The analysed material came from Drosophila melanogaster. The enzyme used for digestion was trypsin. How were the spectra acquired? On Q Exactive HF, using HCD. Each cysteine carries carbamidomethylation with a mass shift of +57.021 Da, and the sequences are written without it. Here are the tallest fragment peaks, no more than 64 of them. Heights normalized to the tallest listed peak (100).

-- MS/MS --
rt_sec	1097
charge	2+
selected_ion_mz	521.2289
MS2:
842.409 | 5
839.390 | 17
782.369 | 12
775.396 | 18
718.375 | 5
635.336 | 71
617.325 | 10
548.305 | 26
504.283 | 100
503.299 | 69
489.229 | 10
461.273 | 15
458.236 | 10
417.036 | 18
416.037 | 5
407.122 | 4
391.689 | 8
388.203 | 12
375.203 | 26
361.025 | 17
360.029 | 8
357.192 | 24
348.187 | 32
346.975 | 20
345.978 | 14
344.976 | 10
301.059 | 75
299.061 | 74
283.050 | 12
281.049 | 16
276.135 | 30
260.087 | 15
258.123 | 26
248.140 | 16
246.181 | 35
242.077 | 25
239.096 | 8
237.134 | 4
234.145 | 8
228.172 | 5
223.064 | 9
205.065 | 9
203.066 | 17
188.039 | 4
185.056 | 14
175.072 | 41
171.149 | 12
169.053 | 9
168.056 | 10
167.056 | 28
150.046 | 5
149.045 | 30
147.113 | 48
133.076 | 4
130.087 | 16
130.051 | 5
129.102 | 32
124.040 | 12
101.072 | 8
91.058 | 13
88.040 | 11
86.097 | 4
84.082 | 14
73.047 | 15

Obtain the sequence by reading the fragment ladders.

Neutral precursor mass: 1040.443 Da, from m/z 521.2289 at charge 2+.

y ladder as read from the C-terminus, with water plus a proton (19.018) as the base:
y1 147.113: +128.095 = K
y2 234.145: +87.032 = S
y(n) 348.187: +114.042 = perhaps N, or G + G
y(n) 461.273: +113.086 = L/I
y(n) 548.305: +87.032 = S
y(n) 635.336: +87.031 = S
y(n) 782.369: +147.033 = M(+15.99)
y(n) 839.390: +57.021 = G
From the end of the y ladder to the whole peptide (MH+): 202.06 = a gap consistent with A + M, or D + S

Reading from the N-terminal end, the b series starts at a proton (1.007):
b2 203.066: +202.059 = a gap consistent with A + M, or D + S
b3 260.087: +57.021 = G
b4 407.122: +147.035 = M(+15.99)

These steps get as far as [202.059 Da]GM(+15.99)SSL[114.042 Da]SK, leaving the gaps open. Mass does not tell L from I, so L stands for either.

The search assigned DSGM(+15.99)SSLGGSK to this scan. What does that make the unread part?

202.059 Da is DS, whose residues add up to 202.059.
114.042 Da is GG, whose residues add up to 114.043.
Whole peptide: calculated 1040.444 Da, measured 1040.443.

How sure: firm
Explained peaks: {"K-NH3 immonium": 84.082, "L/I immonium": 86.097, "a1": 88.040, "y1-H2O": 129.102, "y1-NH3": 130.087, "y1": 147.113, "a2": 175.072, "b2-H2O": 185.056, "b2": 203.066, "y2": 234.145, "b3-H2O": 242.077, "b3": 260.087, "y4": 348.187, "y8^2": 391.689, "b4": 407.122, "y5": 461.273, "parent-CH4SO^2": 489.229, "y6": 548.305, "y7-H2O": 617.325, "y7": 635.336, "y8-CH4SO": 718.375, "y9-CH4SO": 775.396, "y8": 782.369, "y9": 839.390}